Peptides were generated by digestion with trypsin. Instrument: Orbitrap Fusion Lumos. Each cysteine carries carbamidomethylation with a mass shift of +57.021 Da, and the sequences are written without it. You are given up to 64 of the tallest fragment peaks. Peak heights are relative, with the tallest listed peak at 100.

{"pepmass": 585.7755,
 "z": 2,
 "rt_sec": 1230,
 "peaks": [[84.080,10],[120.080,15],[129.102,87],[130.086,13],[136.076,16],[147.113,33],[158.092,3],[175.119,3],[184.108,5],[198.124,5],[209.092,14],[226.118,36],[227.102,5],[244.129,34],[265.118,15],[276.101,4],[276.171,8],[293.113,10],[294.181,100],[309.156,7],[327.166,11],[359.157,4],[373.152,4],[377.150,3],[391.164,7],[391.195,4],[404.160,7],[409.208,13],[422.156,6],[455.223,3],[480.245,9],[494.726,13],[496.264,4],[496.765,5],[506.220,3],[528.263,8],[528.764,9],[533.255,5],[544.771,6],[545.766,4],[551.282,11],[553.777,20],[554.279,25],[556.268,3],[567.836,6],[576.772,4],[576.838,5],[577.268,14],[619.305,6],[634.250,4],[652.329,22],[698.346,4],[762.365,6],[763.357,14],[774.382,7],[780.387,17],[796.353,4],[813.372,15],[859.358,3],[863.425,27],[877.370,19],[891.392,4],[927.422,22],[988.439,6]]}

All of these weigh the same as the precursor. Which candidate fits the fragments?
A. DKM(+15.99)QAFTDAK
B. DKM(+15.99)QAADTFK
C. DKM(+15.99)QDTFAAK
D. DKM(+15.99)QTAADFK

Select D (DKM(+15.99)QTAADFK). Ion matches (b and y): 7 for A, 9 for B, 8 for C and 12 for D.

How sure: firm, 99%
Fragment assignments: 147.11 -> y1, 294.18 -> y2, 409.21 -> y3, 480.25 -> y4, 551.28 -> y5, 652.33 -> y6, 780.39 -> y7, 927.42 -> y8, 528.26 -> y9++, 244.13 -> b2, 391.16 -> b3, 877.37 -> b8, 129.10 -> y1-H2O, 130.09 -> y1-NH3, 276.17 -> y2-H2O, 391.20 -> y3-H2O, 763.36 -> y7-NH3, 863.43 -> y8-CH4SO, 496.26 -> y9-CH4SO++, 226.12 -> b2-H2O, 227.10 -> b2-NH3, 327.17 -> b3-CH4SO, 373.15 -> b3-H2O, 455.22 -> b4-CH4SO, 556.27 -> b5-CH4SO, 698.35 -> b7-CH4SO, 813.37 -> b8-CH4SO, 859.36 -> b8-H2O, 553.78 -> precursor-CH4SO++, 576.77 -> precursor-H2O++, 577.27 -> precursor-NH3++, 276.10 -> int(M(+15.99)Q), 359.16 -> int(TAAD), 377.15 -> int(M(+15.99)QT), 84.08 -> imm(K-NH3), 120.08 -> imm(F), 528.76 -> y9++ 13C, 554.28 -> precursor-CH4SO++ 13C